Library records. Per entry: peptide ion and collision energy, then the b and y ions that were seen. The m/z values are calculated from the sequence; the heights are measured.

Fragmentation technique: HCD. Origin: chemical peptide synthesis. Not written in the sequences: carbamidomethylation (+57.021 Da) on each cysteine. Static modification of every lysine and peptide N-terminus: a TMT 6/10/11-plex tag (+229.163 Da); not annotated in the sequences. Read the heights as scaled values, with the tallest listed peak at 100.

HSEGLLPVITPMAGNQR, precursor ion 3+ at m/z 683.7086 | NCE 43
175.119 <22%> <y1+>
184.118 <1%> <b1++>
227.634 <3%> <b2++>
292.156 <5%> <b3++>
303.178 <5%> <y2+>
320.666 <34%> <b4++>
367.229 <36%> <b1+>
377.208 <18%> <b5++>
387.190 <6%> <y7++>
417.220 <2%> <y3+>
433.750 <11%> <b6++>
454.261 <13%> <b2+>
474.242 <12%> <y4+>
482.277 <6%> <b7++>
545.279 <27%> <y5+>
583.304 <22%> <b3+>
640.325 <100%> <b4+>
676.320 <21%> <y6+>
753.409 <91%> <b5+>
773.372 <75%> <y7+>
866.493 <47%> <b6+>
874.420 <19%> <y8+>
963.546 <3%> <b7+>
987.504 <18%> <y9+>
1062.615 <3%> <b8+>
1086.572 <5%> <y10+>
1183.625 <12%> <y11+>

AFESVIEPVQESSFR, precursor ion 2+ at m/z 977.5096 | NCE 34
175.119 <29%> <y1+>
301.207 <80%> <b1+>
322.187 <8%> <y2+>
409.219 <7%> <y3+>
448.276 <40%> <b2+>
496.251 <42%> <y4+>
577.318 <65%> <b3+>
625.294 <8%> <y5+>
664.350 <55%> <b4+>
753.353 <8%> <y6+>
763.419 <64%> <b5+>
852.421 <3%> <y7+>
876.503 <51%> <b6+>
949.474 <100%> <y8+>
1005.545 <85%> <b7+>
1078.516 <29%> <y9+>
1102.598 <4%> <b8+>
1191.600 <41%> <y10+>
1201.667 <10%> <b9+>
1290.669 <13%> <y11+>
1329.725 <4%> <b10+>
1377.701 <35%> <y12+>
1458.768 <5%> <b11+>
1506.743 <13%> <y13+>
1545.800 <2%> <b12+>
1653.812 <17%> <y14+>
1779.900 <2%> <b14+>

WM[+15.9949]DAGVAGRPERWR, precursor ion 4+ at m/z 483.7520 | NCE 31
175.119 <8%> <y1+>
259.153 <6%> <y3++>
343.190 <6%> <y8+++>
361.198 <3%> <y2+>
372.201 <2%> <y5++>
376.212 <9%> <y9+++>
395.220 <16%> <y10+++>
416.250 <9%> <b1+>
418.899 <45%> <y11+++>
457.241 <4%> <y12+++>
478.762 <10%> <y7++>
514.281 <70%> <y8++>
517.299 <3%> <y3+>
524.603 <1%> <b12+++>
563.285 <12%> <b2+>
563.815 <22%> <y9++>
592.326 <100%> <y10++>
627.844 <13%> <y11++>
678.312 <47%> <b3+>
685.358 <13%> <y12++>
708.351 <1%> <b11++>
743.395 <9%> <y5+>
749.349 <4%> <b4+>
758.875 <1%> <y13++>
806.370 <17%> <b5+>

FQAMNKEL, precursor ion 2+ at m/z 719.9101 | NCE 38
377.239 <100%> <b1+>
505.297 <92%> <b2+>
576.334 <73%> <b3+>
589.841 <36%> <b6++>
618.402 <41%> <y3+>
654.363 <61%> <b7++>
707.375 <43%> <b4+>
732.445 <52%> <y4+>
821.418 <39%> <b5+>
863.486 <46%> <y5+>
934.523 <49%> <y6+>
1062.582 <43%> <y7+>

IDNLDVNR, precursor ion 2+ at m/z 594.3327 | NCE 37
175.119 <44%> <y1+>
289.162 <7%> <y2+>
343.254 <16%> <b1+>
388.230 <92%> <y3+>
458.281 <38%> <b2+>
503.257 <5%> <y4+>
572.324 <32%> <b3+>
616.341 <4%> <y5+>
685.408 <13%> <b4+>
730.384 <38%> <y6+>
800.435 <100%> <b5+>
845.411 <19%> <y7+>
899.504 <11%> <b6+>
1013.547 <12%> <b7+>

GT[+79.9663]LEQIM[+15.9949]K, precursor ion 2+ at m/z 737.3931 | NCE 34
287.192 <63%> <b1+>
376.276 <100%> <y1+>
468.206 <92%> <b2+>
523.311 <39%> <y2+>
581.290 <13%> <b3+>
636.395 <23%> <y3+>
710.332 <51%> <b4+>
764.454 <33%> <y4+>
838.391 <36%> <b5+>
893.496 <23%> <y5+>
951.475 <17%> <b6+>
1006.580 <50%> <y6+>

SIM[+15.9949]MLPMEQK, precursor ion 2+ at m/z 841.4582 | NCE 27
317.202 <26%> <b1+>
376.276 <30%> <y1+>
430.286 <39%> <b2+>
504.334 <34%> <y2+>
577.322 <10%> <b3+>
633.377 <11%> <y3+>
708.362 <17%> <b4+>
764.417 <6%> <y4+>
821.446 <56%> <b5+>
861.470 <100%> <y5+>
974.554 <12%> <y6+>
1105.595 <7%> <y7+>
1178.582 <8%> <b8+>
1252.630 <8%> <y8+>
1306.641 <6%> <b9+>
1365.714 <6%> <y9+>

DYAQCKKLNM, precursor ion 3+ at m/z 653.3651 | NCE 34
150.058 <4%> <y1+>
264.101 <2%> <y2+>
345.197 <100%> <b1+>
508.260 <27%> <b2+>
546.354 <6%> <y5++>
579.298 <26%> <b3+>
612.826 <11%> <b6++>
626.370 <10%> <y6++>
690.399 <11%> <y7++>
707.356 <19%> <b4+>
725.917 <11%> <y8++>
734.443 <16%> <y4+>
791.455 <4%> <b7++>
807.449 <27%> <y9++>
867.387 <6%> <b5+>
1224.645 <2%> <b6+>
1379.790 <3%> <y7+>

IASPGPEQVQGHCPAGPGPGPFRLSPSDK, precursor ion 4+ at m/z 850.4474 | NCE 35
343.254 <12%> <b1+>
376.276 <30%> <y1+>
414.291 <13%> <b2+>
491.303 <2%> <y2+>
496.279 <1%> <y12+++>
501.323 <35%> <b3+>
528.630 <1%> <y13+++>
603.667 <1%> <y16+++>
638.367 <2%> <y9++>
655.398 <29%> <b5+>
657.010 <2%> <y17+++>
675.387 <10%> <y4+>
702.697 <4%> <y18+++>
715.404 <5%> <y11++>
715.883 <15%> <b12++>
721.704 <2%> <y19+++>
743.914 <3%> <y12++>
762.419 <6%> <y5+>
764.390 <3%> <y20+++>
792.441 <14%> <y13++>
795.898 <11%> <b13++>
797.413 <6%> <y21+++>
820.952 <16%> <y14++>
844.425 <1%> <b14++>
856.470 <7%> <y15++>
875.504 <3%> <y6+>
879.943 <2%> <b15++>
881.493 <19%> <b7+>
904.996 <100%> <y16++>
908.454 <4%> <b16++>
915.464 <2%> <y24+++>
966.822 <6%> <y26+++>
985.012 <32%> <y17++>
1008.505 <3%> <b28+++>
1009.552 <23%> <b8+>
1019.512 <2%> <y28+++>
1053.541 <5%> <y18++>
1108.620 <16%> <b9+>
1146.081 <7%> <y20++>
1195.615 <4%> <y21++>
1236.679 <10%> <b10+>
1259.645 <2%> <y22++>
1293.700 <15%> <b11+>
1430.759 <2%> <b12+>

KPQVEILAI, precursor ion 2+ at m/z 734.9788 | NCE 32
132.102 <1%> <y1+>
203.139 <4%> <y2+>
316.223 <1%> <y3+>
456.308 <6%> <b4++>
520.829 <76%> <b5++>
577.371 <99%> <b6++>
587.428 <13%> <b1+>
633.913 <100%> <b7++>
669.431 <57%> <b8++>
812.539 <1%> <b3+>
882.529 <1%> <y8+>
911.608 <1%> <b4+>
1040.651 <5%> <b5+>
1153.734 <4%> <b6+>
1266.819 <1%> <b7+>

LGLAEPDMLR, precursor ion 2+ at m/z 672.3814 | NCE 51
175.119 <100%> <y1+>
288.203 <12%> <y2+>
343.254 <34%> <b1+>
400.276 <56%> <b2+>
419.243 <45%> <y3+>
513.360 <49%> <b3+>
534.270 <3%> <y4+>
584.397 <27%> <b4+>
631.323 <16%> <y5+>
713.440 <21%> <b5+>
925.519 <7%> <b7+>
1001.508 <2%> <y9+>